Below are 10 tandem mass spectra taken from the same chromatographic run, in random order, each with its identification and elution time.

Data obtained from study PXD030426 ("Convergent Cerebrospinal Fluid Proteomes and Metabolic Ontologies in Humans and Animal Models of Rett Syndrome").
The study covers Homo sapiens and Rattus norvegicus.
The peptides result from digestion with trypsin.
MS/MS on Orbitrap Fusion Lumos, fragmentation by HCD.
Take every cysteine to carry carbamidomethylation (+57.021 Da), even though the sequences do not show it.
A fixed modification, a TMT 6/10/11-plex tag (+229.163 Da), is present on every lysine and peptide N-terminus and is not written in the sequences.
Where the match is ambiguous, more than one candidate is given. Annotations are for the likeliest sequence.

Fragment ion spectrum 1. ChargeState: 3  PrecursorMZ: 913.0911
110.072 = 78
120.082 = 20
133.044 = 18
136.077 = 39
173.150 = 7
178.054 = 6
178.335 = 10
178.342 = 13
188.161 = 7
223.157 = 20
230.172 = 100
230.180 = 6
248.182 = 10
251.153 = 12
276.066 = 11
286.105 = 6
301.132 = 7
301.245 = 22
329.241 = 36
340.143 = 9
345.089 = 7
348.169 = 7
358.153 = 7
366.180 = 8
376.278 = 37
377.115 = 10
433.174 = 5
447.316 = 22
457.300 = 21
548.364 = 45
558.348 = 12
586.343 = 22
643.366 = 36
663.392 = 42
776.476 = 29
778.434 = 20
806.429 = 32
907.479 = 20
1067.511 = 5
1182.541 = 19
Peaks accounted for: 376.278 y1 +K; 447.316 y2 +A; 548.364 y3 +T; 663.392 y4 +D; 776.476 y5 +L; 329.241 b1 +V; 457.300 b2 +Q; 586.343 b3 +E; 643.366 b4 +G; 806.429 b5 +Y; 907.479 b6 +T; 1067.511 b7 +C; 1182.541 b8 +D; 301.245 a1; 558.348 a3; 778.434 a5; 223.157 int HL-CO; 251.153 int HL; 276.066 int CD; 301.132 int YH; 358.153 int GYH; 366.180 int HLD; 377.115 int TCD; 110.072 Imm-H; 120.082 Imm-F; 133.044 Imm-C(cam); 136.077 Imm-Y; 230.172 whole tag
Leading candidate: VQEGYTCDCFDGYHLDTAK
How sure: confident
Elution time: 68.1 minutes

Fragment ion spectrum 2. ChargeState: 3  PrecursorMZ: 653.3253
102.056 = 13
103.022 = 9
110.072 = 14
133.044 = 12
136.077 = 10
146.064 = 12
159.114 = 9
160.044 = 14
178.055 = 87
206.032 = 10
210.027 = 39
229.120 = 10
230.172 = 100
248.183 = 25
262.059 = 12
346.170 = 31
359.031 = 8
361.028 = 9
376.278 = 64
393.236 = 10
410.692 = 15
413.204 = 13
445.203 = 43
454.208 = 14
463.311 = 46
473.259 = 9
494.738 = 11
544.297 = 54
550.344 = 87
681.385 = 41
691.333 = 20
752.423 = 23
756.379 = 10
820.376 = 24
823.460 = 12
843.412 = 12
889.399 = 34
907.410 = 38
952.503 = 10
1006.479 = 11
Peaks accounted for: 376.278 y1 +K; 463.311 y2 +S; 550.344 y3 +S; 681.385 y4 +M; 752.423 y5 +A; 823.460 y6 +A; 952.503 y7 +E; 544.297 b3 +EGQ; 691.333 b4 +M[Oxidation]; 820.376 b5 +E; 907.410 b6 +S; 1006.479 b7 +V; 756.379 b5-CH4SO; 843.412 b6-CH4SO; 889.399 b6-H2O; 229.120 int VE; 102.056 Imm-E; 230.172 whole tag
Leading candidate: EGQM[Oxidation]ESVEAAMSSK
How sure: confident
Elution time: 54.3 minutes

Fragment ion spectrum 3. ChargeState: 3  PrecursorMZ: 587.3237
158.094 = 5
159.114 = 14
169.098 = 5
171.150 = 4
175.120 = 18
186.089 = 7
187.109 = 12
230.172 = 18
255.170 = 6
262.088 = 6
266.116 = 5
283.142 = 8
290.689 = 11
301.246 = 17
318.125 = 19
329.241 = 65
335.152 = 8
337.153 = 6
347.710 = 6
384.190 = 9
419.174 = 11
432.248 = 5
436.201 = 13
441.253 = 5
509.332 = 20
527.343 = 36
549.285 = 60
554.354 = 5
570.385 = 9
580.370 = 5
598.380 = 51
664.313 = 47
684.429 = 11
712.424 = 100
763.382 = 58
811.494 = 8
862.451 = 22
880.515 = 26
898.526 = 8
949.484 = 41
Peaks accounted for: 175.120 y1 +R; 335.152 y2 +C; 436.201 y3 +T; 549.285 y4 +L; 664.313 y5 +D; 763.382 y6 +V; 862.451 y7 +V; 949.484 y8 +S; 329.241 b1 +V; 527.343 b3 +PT; 598.380 b4 +A; 712.424 b5 +N; 811.494 b6 +V; 898.526 b7 +S; 158.094 y1-NH3; 318.125 y2-NH3; 419.174 y3-NH3; 509.332 b3-H2O; 580.370 b4-H2O; 880.515 b7-H2O; 301.246 a1; 570.385 a4; 684.429 a5; 159.114 int VS-CO; 169.098 int VS-H2O; 186.089 int AN; 187.109 int VS; 262.088 int TC; 384.190 int PTAN; 230.172 whole tag
Leading candidate: VPTANVSVVDLTCR
How sure: confident
Elution time: 71.8 minutes

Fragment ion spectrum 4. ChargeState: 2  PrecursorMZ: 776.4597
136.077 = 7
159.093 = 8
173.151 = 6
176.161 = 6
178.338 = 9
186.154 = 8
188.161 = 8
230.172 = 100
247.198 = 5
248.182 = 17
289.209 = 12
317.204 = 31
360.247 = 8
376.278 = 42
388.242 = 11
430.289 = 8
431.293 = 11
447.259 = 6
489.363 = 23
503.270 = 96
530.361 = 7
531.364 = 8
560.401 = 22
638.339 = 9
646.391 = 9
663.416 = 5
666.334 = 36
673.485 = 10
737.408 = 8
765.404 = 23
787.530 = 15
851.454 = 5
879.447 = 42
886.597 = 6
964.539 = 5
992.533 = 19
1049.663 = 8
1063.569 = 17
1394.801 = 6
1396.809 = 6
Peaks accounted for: 376.278 y1 +K; 489.363 y2 +L; 560.401 y3 +A; 673.485 y4 +L; 787.530 y5 +N; 886.597 y6 +V; 1049.663 y7 +Y; 317.204 b1 +S; 388.242 b2 +A; 503.270 b3 +D; 666.334 b4 +Y; 765.404 b5 +V; 879.447 b6 +N; 992.533 b7 +L; 1063.569 b8 +A; 289.209 a1; 360.247 a2; 638.339 a4; 737.408 a5; 851.454 a6; 964.539 a7; 136.077 Imm-Y; 230.172 whole tag
Leading candidate: SADYVNLALK
How sure: confident
Elution time: 71.8 minutes

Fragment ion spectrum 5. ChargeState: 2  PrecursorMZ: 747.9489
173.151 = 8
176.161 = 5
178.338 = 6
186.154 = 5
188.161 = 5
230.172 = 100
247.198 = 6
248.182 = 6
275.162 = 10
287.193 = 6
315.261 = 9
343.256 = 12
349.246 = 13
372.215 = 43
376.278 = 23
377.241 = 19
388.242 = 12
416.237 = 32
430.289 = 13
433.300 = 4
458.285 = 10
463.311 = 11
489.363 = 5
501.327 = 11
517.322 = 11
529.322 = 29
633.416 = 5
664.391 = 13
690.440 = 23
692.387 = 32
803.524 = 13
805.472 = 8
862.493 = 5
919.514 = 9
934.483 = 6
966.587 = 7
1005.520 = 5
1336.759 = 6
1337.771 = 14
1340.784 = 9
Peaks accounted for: 376.278 y1 +K; 463.311 y2 +S; 633.416 y4 +GL; 690.440 y5 +G; 803.524 y6 +I; 966.587 y7 +Y; 287.193 b1 +G; 416.237 b2 +E; 529.322 b3 +L; 692.387 b4 +Y; 805.472 b5 +I; 862.493 b6 +G; 919.514 b7 +G; 388.242 a2; 501.327 a3; 664.391 a4; 230.172 whole tag
Leading candidate: GELYIGGLSK
How sure: confident
Elution time: 72.1 minutes

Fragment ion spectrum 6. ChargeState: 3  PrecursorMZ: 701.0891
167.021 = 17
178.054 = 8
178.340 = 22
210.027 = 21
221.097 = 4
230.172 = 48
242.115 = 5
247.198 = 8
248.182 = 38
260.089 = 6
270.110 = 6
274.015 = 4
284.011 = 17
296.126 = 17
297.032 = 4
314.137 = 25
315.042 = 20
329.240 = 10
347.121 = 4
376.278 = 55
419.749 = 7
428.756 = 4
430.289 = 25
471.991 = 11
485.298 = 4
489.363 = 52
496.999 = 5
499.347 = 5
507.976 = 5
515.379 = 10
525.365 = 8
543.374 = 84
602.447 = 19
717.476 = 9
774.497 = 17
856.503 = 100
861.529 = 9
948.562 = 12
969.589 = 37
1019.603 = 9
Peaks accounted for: 376.278 y1 +K; 489.363 y2 +I; 602.447 y3 +I; 717.476 y4 +D; 774.497 y5 +G; 861.529 y6 +S; 948.562 y7 +S; 1019.603 y8 +A; 329.240 b1 +V; 430.289 b2 +T; 543.374 b3 +I; 856.503 b6 +PTD; 969.589 b7 +L; 525.365 b3-H2O; 515.379 a3; 260.089 int SGD; 296.126 int PTD-H2O; 314.137 int PTD; 347.121 int SSGD; 230.172 whole tag
Leading candidate: VTIPTDLIASSGDIIK
How sure: confident
Elution time: 100.1 minutes

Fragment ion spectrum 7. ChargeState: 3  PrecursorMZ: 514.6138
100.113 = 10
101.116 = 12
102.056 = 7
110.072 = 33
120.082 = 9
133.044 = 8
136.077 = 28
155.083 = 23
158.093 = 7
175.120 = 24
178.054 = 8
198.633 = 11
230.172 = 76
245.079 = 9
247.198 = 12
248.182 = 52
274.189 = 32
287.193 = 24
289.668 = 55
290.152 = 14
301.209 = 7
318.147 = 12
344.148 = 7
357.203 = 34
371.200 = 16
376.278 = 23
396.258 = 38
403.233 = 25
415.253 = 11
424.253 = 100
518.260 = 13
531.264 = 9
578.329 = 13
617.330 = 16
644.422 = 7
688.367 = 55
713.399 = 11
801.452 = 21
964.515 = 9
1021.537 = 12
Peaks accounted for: 175.120 y1 +R; 274.189 y2 +V; 403.233 y3 +E; 518.260 y4 +D; 617.330 y5 +V; 688.367 y6 +A; 801.452 y7 +I; 964.515 y8 +Y; 1021.537 y9 +G; 287.193 b1 +G; 424.253 b2 +H; 578.329 b4 +PG; 289.668 b4²⁺; 371.200 b5²⁺ +Y; 158.093 y1-NH3; 396.258 a2; 155.083 int PG; 245.079 int DE; 318.147 int PGY; 344.148 int VDE; 102.056 Imm-E; 110.072 Imm-H; 136.077 Imm-Y; 230.172 whole tag
Leading candidate: GHPGYIAVDEVR
How sure: confident
Elution time: 44.6 minutes

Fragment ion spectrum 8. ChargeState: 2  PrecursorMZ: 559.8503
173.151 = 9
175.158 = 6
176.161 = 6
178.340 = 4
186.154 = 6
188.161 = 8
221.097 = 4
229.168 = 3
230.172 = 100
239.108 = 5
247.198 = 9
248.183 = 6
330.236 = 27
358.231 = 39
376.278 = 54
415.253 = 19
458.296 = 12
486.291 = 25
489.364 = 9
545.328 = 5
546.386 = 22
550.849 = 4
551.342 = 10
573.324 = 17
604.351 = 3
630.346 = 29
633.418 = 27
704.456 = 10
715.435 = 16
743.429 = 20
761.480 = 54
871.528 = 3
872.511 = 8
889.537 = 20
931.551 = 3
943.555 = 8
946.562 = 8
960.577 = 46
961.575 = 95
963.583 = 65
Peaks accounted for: 376.278 y1 +K; 489.364 y2 +I; 546.386 y3 +G; 633.418 y4 +S; 704.456 y5 +A; 761.480 y6 +G; 358.231 b1 +Q; 415.253 b2 +G; 486.291 b3 +A; 573.324 b4 +S; 630.346 b5 +G; 743.429 b6 +I; 330.236 a1; 458.296 a3; 545.328 a4; 715.435 a6; 550.849 parent-H2O²⁺; 551.342 parent-NH3²⁺; 230.172 whole tag
Leading candidate: QGASGIK
How sure: confident
Elution time: 31.1 minutes

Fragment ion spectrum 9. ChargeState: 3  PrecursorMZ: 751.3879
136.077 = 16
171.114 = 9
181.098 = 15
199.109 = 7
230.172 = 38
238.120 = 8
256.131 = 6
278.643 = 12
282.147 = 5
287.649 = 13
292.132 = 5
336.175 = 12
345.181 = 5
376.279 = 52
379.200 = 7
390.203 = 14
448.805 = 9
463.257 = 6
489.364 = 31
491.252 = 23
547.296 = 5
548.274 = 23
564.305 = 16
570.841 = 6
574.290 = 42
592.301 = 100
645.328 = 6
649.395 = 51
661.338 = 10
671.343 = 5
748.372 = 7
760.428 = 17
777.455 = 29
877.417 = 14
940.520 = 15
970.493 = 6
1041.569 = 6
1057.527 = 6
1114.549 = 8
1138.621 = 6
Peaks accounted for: 376.279 y1 +K; 489.364 y2 +L; 649.395 y3 +C; 777.455 y4 +Q; 940.520 y5 +Y; 1041.569 y6 +T; 1138.621 y7 +P; 390.203 b1 +C; 491.252 b2 +T; 592.301 b3 +T; 970.493 b7; 1057.527 b8 +S; 1114.549 b9 +G; 760.428 y4-NH3; 574.290 b3-H2O; 671.343 b4-H2O; 463.257 a2; 564.305 a3; 171.114 int TP-CO; 181.098 int TP-H2O; 199.109 int TP; 238.120 int GPT-H2O; 256.131 int GPT; 282.147 int PPS; 292.132 int YQ; 379.200 int PPPS; 136.077 Imm-Y; 230.172 whole tag
Leading candidate: CTTPPPSSGPTYQCLK
How sure: confident
Elution time: 52.6 minutes

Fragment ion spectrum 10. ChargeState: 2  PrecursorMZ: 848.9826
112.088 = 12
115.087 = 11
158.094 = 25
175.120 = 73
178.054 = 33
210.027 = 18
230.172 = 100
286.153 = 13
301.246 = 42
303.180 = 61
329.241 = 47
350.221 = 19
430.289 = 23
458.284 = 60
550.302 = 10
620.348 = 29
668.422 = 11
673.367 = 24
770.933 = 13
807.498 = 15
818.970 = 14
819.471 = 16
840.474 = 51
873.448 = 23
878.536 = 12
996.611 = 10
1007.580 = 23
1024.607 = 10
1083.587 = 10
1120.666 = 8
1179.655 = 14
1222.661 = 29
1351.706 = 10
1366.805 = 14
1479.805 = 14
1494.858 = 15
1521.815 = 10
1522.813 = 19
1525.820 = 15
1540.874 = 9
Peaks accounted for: 175.120 y1 +R; 303.180 y3 +GA; 673.367 y6 +LQE; 873.448 y8 +AE; 620.348 y11²⁺ +PLR; 329.241 b1 +V; 458.284 b2 +E; 668.422 b4 +PL; 1024.607 b7 +RAE; 158.094 y1-NH3; 286.153 y3-NH3; 1222.661 y11-NH3; 1351.706 y12-NH3; 807.498 b5-NH3; 878.536 b6-NH3; 1007.580 b7-NH3; 1120.666 b8-NH3; 301.246 a1; 430.289 a2; 996.611 a7; 840.474 parent-NH3²⁺; 112.088 Imm-R-NH3; 230.172 whole tag
Leading candidate: VEPLRAELQEGAR
How sure: confident
Elution time: 54.7 minutes